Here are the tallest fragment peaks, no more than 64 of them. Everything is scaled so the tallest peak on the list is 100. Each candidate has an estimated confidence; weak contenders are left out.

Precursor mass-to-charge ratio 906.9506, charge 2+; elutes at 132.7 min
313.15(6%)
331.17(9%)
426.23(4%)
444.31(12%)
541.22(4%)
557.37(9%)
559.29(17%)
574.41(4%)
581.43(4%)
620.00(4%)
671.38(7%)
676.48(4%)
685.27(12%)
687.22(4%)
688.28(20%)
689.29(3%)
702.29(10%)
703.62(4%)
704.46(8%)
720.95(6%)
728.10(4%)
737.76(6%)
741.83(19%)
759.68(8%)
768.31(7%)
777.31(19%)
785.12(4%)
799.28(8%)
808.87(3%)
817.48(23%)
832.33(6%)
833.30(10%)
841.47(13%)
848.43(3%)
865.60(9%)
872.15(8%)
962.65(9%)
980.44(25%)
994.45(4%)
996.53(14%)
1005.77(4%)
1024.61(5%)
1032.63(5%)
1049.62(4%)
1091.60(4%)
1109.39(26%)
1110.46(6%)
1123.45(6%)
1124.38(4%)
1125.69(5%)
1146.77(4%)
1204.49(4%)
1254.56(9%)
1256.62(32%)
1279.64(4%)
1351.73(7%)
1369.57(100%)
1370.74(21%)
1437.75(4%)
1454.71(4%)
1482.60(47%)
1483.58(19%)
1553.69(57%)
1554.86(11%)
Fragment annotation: 444.31 (y4); 557.37 (y5 +I); 704.46 (y6 +F); 833.30 (y7 +E); 996.53 (y8 +Y); 1125.69 (y9 +E); 1254.56 (y10 +E); 559.29 (b5); 688.28 (b6 +E); 817.48 (b7 +E); 980.44 (b8 +Y); 1109.39 (b9 +E); 1256.62 (b10 +F); 1369.57 (b11 +I); 685.27 (b11²⁺); 1482.60 (b12 +L); 741.83 (b12²⁺); 1553.69 (b13 +A); 777.31 (b13²⁺); 841.47 (b14²⁺ +Q); 313.15 (y3-H2O); 426.23 (y4-H2O); 1437.75 (y12-NH3); 541.22 (b5-H2O); 671.38 (b6-NH3); 799.28 (b7-H2O); 331.17 (y3 or a3); 689.29 (b6+i); 1110.46 (b9+i); 1370.74 (b11+i); 1483.58 (b12+i); 1554.86 (b13+i)
Proposed peptides:
1. DDKTVEEYEFILAQI (confidence 99%)
Molecular formula: C82H125N17O29
Mass error: +2.1 ppm
Share of listed intensity explained: 78%
Protein: Putative glycine--tRNA ligase (grs1, Q10179)
Observed mass: 1811.887 Da
Residues the ladder does not order: D1-V5

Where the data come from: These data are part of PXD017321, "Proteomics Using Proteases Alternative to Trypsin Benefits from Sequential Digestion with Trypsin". The sample was sourced from Schizosaccharomyces pombe OY26. Instrument used: LTQ Orbitrap Elite. Fragmentation used: CID. The fragment scans are low resolution (about ±0.5 m/z).